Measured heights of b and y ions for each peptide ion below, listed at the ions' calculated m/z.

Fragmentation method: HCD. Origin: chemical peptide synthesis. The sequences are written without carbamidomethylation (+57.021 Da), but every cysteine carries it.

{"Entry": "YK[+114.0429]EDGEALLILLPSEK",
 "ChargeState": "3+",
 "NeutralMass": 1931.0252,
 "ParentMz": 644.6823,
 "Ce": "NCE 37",
 "peak_list": [[136.074, 4, "imm Y"], [147.113, 3, "y1"], [276.155, 7, "y2"], [363.187, 12, "y3"], [406.208, 4, "b2"], [418.675, 2, "b6^2"], [454.193, 3, "b7^2"], [460.240, 100, "y4"], [510.735, 1, "b8^2"], [535.251, 4, "b3"], [573.324, 31, "y5"], [650.278, 2, "b4"], [686.408, 29, "y6"], [707.299, 2, "b5"], [799.492, 23, "y7"], [836.342, 15, "b6"], [907.379, 41, "b7"], [912.576, 9, "y8"], [1020.463, 27, "b8"], [1025.661, 1, "y9"], [1133.547, 11, "b9"], [1246.631, 1, "b10"]]}

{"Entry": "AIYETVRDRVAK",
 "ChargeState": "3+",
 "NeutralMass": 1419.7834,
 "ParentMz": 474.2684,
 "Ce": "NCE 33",
 "peak_list": [[147.113, 1, "y1"], [185.128, 4, "b2"], [472.785, 6, "y8^2"], [473.319, 1, "y4"], [537.307, 10, "y9^2"], [618.838, 100, "y10^2"], [675.380, 10, "y11^2"]]}

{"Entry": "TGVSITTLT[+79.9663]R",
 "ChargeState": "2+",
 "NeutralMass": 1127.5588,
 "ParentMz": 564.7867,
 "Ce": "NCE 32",
 "peak_list": [[159.076, 30, "b2"], [175.119, 14, "y1"], [258.145, 20, "b3"], [345.177, 12, "b4"], [570.265, 12, "y4"], [671.312, 46, "y5"], [773.440, 100, "b8"], [784.396, 14, "y6"], [871.428, 56, "y7"], [1027.518, 4, "y9"]]}

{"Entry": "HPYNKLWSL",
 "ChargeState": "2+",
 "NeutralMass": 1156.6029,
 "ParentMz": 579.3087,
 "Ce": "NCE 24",
 "peak_list": [[110.071, 48, "imm H"], [132.102, 9, "y1"], [219.134, 16, "y2"], [235.119, 60, "b2"], [398.182, 4, "b3"], [405.213, 17, "y3"], [470.245, 45, "b7^2"], [510.779, 100, "y8^2"], [513.761, 33, "b8^2"], [640.320, 4, "b5"], [753.404, 16, "b6"], [760.435, 7, "y6"], [923.499, 42, "y7"], [939.484, 10, "b7"], [1020.551, 65, "y8"], [1026.516, 9, "b8"]]}

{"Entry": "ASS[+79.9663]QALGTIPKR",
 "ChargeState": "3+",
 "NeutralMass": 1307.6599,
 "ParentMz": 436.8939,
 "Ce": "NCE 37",
 "peak_list": [[159.076, 8, "b2"], [175.119, 25, "y1"], [200.637, 15, "y3^2"], [257.179, 1, "y4^2"], [303.214, 7, "y2"], [307.703, 1, "y5^2"], [392.756, 5, "y7^2"], [400.267, 100, "y3"], [428.274, 4, "y8^2"], [454.133, 1, "b4"], [513.351, 11, "y4"], [525.170, 2, "b5"], [614.398, 10, "y5"], [671.420, 53, "y6"], [784.504, 20, "y7"], [855.541, 8, "y8"]]}

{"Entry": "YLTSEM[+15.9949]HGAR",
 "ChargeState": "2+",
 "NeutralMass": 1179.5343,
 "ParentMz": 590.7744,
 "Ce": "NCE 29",
 "peak_list": [[175.119, 6, "y1"], [277.155, 50, "b2"], [303.178, 15, "y3"], [378.202, 5, "b3"], [402.177, 17, "y7^2"], [440.236, 6, "y4"], [452.701, 78, "y8^2"], [509.243, 26, "y9^2"], [587.272, 8, "y5"], [716.314, 6, "y6"], [803.346, 43, "y7"], [904.394, 100, "y8"], [1006.430, 5, "b9"]]}

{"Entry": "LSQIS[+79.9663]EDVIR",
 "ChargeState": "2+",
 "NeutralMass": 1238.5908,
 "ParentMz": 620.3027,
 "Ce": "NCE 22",
 "peak_list": [[175.119, 29, "y1"], [201.123, 22, "b2"], [288.203, 25, "y2"], [329.182, 44, "b3"], [387.271, 11, "y3"], [442.266, 24, "b4"], [502.298, 14, "y4"], [520.245, 75, "y8^2"], [563.761, 73, "y9^2"], [631.341, 14, "y5"], [798.339, 100, "y6"], [911.423, 48, "y7"], [1126.514, 14, "y9"]]}

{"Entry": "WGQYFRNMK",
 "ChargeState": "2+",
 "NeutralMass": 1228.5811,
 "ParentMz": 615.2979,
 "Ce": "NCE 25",
 "peak_list": [[147.113, 56, "y1"], [244.108, 27, "b2"], [278.153, 17, "y2"], [372.167, 51, "b3"], [392.196, 11, "y3"], [476.725, 7, "b7^2"], [493.747, 88, "y7^2"], [522.258, 100, "y8^2"], [535.230, 15, "b4"], [542.245, 8, "b8^2"], [548.297, 23, "y4"], [682.298, 6, "b5"], [695.366, 55, "y5"], [838.399, 17, "b6"], [858.429, 95, "y6"], [952.442, 16, "b7"], [986.488, 39, "y7"], [1043.509, 76, "y8"], [1083.483, 51, "b8"]]}

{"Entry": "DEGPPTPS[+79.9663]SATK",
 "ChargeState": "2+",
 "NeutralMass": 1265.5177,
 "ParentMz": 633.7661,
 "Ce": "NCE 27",
 "peak_list": [[147.113, 12, "y1"], [245.077, 18, "b2"], [248.160, 4, "y2"], [302.098, 12, "b3"], [319.198, 3, "y3"], [399.151, 10, "b4"], [483.221, 100, "y9^2"], [511.731, 60, "y10^2"], [597.251, 15, "b6"], [670.281, 57, "y6"], [771.328, 7, "y7"], [868.381, 63, "y8"], [965.434, 18, "y9"], [1022.455, 18, "y10"]]}

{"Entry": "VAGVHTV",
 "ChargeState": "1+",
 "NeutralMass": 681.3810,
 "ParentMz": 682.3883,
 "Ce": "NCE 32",
 "peak_list": [[171.113, 8, "b2"], [219.134, 6, "y2"], [228.134, 23, "b3"], [327.203, 8, "b4"], [356.193, 100, "y3"], [455.261, 4, "y4"], [464.262, 76, "b5"], [512.283, 14, "y5"], [565.309, 46, "b6"], [583.320, 16, "y6"]]}

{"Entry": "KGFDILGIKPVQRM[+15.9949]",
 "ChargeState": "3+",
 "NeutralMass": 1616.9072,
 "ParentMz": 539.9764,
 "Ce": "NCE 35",
 "peak_list": [[166.053, 3, "y1"], [186.124, 3, "b2"], [323.671, 32, "y5^2"], [333.192, 3, "b3"], [387.718, 11, "y6^2"], [448.219, 10, "b4"], [450.213, 13, "y3"], [472.771, 4, "y8^2"], [529.313, 6, "y9^2"], [535.324, 3, "b10^2"], [549.281, 14, "y4"], [561.303, 13, "b5"], [585.855, 6, "y10^2"], [643.368, 6, "y11^2"], [646.334, 100, "y5"], [674.387, 7, "b6"], [716.903, 6, "y12^2"], [731.409, 23, "b7"], [745.413, 23, "y13^2"], [774.429, 13, "y6"], [844.493, 23, "b8"], [887.513, 1, "y7"], [944.535, 10, "y8"], [972.588, 3, "b9"], [1057.619, 3, "y9"]]}

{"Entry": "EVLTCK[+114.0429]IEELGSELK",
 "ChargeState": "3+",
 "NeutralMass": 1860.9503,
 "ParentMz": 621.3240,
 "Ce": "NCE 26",
 "peak_list": [[147.113, 6, "y1"], [229.118, 45, "b2"], [260.197, 8, "y2"], [323.692, 7, "y6^2"], [342.202, 8, "b3"], [388.213, 2, "y7^2"], [389.239, 3, "y3"], [443.250, 2, "b4"], [452.735, 3, "y8^2"], [476.271, 10, "y4"], [479.755, 1, "b7^2"], [509.277, 4, "y9^2"], [533.293, 78, "y5"], [544.276, 4, "b8^2"], [608.798, 13, "b9^2"], [630.346, 16, "y10^2"], [646.377, 34, "y6"], [665.340, 7, "b10^2"], [710.361, 35, "y11^2"], [760.885, 53, "y12^2"], [775.420, 37, "y7"], [817.427, 100, "y13^2"], [845.419, 3, "b6"], [866.961, 2, "y14^2"], [904.462, 42, "y8"], [958.503, 2, "b7"], [1017.546, 8, "y9"], [1087.545, 1, "b8"], [1216.588, 4, "b9"], [1259.684, 2, "y10"]]}

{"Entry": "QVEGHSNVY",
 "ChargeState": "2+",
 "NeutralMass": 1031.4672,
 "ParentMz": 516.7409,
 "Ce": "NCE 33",
 "peak_list": [[182.081, 100, "y1"], [228.134, 10, "b2"], [281.150, 15, "y2"], [357.177, 1, "b3"], [376.670, 12, "b7^2"], [395.193, 10, "y3"], [426.204, 3, "b8^2"], [482.225, 1, "y4"], [551.257, 4, "b5"], [619.283, 4, "y5"], [638.289, 6, "b6"], [676.305, 7, "y6"], [752.332, 18, "b7"], [805.348, 16, "y7"], [851.401, 7, "b8"], [904.416, 4, "y8"]]}